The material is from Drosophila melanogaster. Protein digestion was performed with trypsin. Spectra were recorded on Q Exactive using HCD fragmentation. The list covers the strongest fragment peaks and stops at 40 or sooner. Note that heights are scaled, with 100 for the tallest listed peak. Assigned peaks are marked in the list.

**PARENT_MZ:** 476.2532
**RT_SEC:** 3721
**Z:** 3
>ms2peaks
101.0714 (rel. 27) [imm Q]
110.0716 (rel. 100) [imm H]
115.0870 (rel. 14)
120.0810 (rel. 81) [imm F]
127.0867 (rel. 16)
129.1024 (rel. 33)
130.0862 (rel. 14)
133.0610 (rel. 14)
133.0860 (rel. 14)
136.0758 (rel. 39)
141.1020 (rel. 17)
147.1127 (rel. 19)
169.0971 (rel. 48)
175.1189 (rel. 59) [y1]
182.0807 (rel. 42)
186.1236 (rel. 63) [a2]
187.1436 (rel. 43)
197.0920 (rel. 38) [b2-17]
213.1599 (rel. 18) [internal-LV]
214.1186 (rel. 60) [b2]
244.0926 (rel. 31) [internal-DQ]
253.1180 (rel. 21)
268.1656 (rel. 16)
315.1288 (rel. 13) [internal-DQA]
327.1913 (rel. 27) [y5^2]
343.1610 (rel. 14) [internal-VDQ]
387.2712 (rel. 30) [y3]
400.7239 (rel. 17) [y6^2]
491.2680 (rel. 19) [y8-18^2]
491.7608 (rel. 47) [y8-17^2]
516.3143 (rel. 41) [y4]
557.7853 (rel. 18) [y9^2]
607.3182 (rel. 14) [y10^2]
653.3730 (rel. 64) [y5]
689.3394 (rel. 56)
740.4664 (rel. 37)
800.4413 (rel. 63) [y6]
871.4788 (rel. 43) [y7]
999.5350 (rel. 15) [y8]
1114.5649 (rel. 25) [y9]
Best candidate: VNVDQAFHELVR
ID confidence: 99%
Modifications: none; Chemical formula: C63H99N19O19; Precursor error: +0.9 ppm; Matched intensity: 68%; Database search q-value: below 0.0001; Taxon: Drosophila melanogaster; Residues the ladder does not order: V1-N2, L10-V11